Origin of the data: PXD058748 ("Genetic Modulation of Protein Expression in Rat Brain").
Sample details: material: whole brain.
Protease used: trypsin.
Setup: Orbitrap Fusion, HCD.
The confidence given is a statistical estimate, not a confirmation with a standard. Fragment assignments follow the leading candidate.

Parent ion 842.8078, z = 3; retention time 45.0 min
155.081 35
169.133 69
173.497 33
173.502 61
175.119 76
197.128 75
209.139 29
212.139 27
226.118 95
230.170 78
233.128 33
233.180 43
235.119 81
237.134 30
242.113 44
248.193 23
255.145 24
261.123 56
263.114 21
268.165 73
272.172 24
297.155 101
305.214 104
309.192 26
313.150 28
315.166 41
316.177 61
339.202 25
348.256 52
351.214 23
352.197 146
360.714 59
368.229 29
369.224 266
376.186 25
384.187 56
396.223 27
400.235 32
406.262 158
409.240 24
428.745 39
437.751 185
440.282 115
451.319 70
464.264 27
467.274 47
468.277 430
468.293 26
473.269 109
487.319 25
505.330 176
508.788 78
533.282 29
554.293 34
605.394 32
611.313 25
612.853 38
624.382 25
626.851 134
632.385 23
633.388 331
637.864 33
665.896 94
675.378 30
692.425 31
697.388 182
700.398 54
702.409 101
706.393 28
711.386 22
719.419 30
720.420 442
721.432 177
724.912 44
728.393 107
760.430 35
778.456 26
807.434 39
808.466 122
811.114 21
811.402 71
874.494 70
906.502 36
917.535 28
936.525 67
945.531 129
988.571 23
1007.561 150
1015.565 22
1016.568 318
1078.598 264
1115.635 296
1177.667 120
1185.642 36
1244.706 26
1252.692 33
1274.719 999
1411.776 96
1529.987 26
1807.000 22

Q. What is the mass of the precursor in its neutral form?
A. Using (m/z − 1.00728) × 3, the mass is 2525.402 Da.

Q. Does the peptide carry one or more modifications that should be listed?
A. Yes. To report: a TMTpro tag on the N-terminus.

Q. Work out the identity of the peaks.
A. internal PG at 155.081; internal PV-CO at 169.133; y(1) at 175.119; internal PV at 197.128; internal VH-CO at 209.139; internal PGA at 226.118; internal HP at 235.119; internal VH at 237.134; internal SPG at 242.113; y(2)-NH3 at 255.145; internal PVA at 268.165; y(2) at 272.172; internal PGAA at 297.155; tag ion at 305.214; internal QSP at 313.150; internal VQS at 315.166; internal PVAA at 339.202; y(3)-H2O at 351.214; y(3)-NH3 at 352.197; y(3) at 369.224; internal AQSP at 384.187; y(8)-NH3^2 at 396.223; b(1) at 406.262; y(4) at 468.293; b(2)-H2O at 487.319; b(2) at 505.330; internal PGAAVH at 533.282; internal PVAAQS at 554.293; a(3) at 605.394; y(6) at 624.382; b(10)^2 at 626.851; b(3) at 633.388; y(13)^2 at 637.864; b(11)^2 at 675.378; a(4) at 692.425; y(14)-H2O^2 at 697.388; b(4)-H2O at 702.409; y(14)^2 at 706.393; b(4) at 720.420; y(7) at 721.432; b(12)^2 at 724.912; b(13)^2 at 760.430; y(8) at 808.466; b(6) at 874.494; a(7) at 917.535; y(9) at 936.525; b(7) at 945.531; a(8) at 988.571; y(10) at 1007.561; b(8) at 1016.568; y(11) at 1078.598; b(9) at 1115.635; y(12) at 1177.667; b(10) at 1252.692; y(13) at 1274.719; y(14) at 1411.776; y(19) at 1807.000

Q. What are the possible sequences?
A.
#1 (+304.21)-TVQSPGAAVHPVAAQSPGVVPPR: high, 99%

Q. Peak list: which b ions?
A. b1, b2, b3, b4, b6, b7, b8, b9, b10, b11, b12 and b13.

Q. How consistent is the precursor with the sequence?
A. The calculated m/z comes out at 842.8086, for an error of -0.9 ppm.